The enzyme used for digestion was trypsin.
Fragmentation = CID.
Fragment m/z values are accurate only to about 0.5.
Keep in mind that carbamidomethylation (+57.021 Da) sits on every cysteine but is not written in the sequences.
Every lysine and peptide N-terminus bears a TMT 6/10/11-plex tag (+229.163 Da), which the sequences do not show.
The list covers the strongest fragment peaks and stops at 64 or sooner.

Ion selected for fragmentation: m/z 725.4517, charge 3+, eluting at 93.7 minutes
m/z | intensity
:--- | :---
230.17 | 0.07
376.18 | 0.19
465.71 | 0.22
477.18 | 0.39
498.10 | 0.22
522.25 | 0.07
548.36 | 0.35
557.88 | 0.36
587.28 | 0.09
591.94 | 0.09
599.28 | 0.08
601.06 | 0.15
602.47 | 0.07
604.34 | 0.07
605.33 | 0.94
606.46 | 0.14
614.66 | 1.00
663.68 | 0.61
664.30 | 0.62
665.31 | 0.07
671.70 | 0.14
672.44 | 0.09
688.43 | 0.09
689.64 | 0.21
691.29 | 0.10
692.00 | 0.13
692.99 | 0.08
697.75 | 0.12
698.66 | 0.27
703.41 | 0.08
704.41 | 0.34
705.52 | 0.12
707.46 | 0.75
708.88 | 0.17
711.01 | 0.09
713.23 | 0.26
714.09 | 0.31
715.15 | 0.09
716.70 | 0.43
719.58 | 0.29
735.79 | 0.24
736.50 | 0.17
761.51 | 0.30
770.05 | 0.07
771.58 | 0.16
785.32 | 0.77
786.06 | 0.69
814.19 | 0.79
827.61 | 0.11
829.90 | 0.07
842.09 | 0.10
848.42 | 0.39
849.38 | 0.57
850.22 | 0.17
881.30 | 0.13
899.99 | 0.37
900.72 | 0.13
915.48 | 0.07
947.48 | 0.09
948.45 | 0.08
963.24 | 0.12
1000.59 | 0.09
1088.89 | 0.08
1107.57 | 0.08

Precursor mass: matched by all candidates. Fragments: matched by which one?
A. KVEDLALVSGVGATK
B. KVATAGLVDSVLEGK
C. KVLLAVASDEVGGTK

A, which is KVEDLALVSGVGATK. Matched fragment ions of the b and y series: 20 for A, 4 for B and 6 for C.

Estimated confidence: 99%
Marked peaks:
376.18: y1
477.18: y2
548.36: y3
557.88: b6++
587.28: b1 or y4-H2O
605.33: y4
606.46: y4 M+1
614.66: b7++
664.30: b8++
704.41: y5
705.52: y5 M+1
707.46: b9++
719.58: parent-H2O+++
735.79: b10++ or y13-H2O++
761.51: y6
785.32: b11++
814.19: b12++
848.42: y7
849.38: b13++
899.99: b14++
947.48: y8